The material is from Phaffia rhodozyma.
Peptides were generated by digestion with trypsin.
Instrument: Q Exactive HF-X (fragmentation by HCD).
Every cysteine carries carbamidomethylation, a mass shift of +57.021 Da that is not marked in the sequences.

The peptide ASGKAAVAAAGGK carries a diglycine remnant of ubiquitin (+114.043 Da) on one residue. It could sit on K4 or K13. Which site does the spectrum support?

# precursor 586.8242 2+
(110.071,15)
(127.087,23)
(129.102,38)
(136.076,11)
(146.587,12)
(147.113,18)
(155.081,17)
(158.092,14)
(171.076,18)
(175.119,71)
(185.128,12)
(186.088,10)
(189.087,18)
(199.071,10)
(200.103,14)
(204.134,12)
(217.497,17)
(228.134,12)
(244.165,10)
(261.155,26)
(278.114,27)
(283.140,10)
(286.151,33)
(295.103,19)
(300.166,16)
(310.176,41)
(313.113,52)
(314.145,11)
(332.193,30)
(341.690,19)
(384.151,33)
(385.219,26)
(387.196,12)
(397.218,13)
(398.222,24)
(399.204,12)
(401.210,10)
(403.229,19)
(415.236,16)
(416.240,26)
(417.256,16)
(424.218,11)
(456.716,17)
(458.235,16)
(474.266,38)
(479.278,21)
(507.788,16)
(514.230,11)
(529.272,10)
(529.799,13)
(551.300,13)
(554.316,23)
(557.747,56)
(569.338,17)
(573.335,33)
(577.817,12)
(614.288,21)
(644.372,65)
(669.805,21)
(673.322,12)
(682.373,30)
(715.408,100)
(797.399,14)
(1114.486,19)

The evidence from y6 at 474.266, y8 at 644.372 and y9 at 715.408 fits K4 and not K13. The location is K4: ASGK(gg)AAVAAAGGK.

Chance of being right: 0.99
Fragment ions: [(147.113, "y1"), (204.134, "y2"), (261.155, "y3"), (332.193, "y4"), (403.229, "y5"), (474.266, "y6"), (573.335, "y7"), (644.372, "y8"), (715.408, "y9"), (479.278, "y10(2+)"), (507.788, "y11(2+)"), (551.300, "y12(2+)"), (458.235, "b4"), (529.272, "b5"), (129.102, "y1-H2O"), (577.817, "p-H2O(2+)"), (186.088, "int. AGG"), (200.103, "int. AAG"), (385.219, "int. K(gg)AA"), (387.196, "int. SGK(gg)")]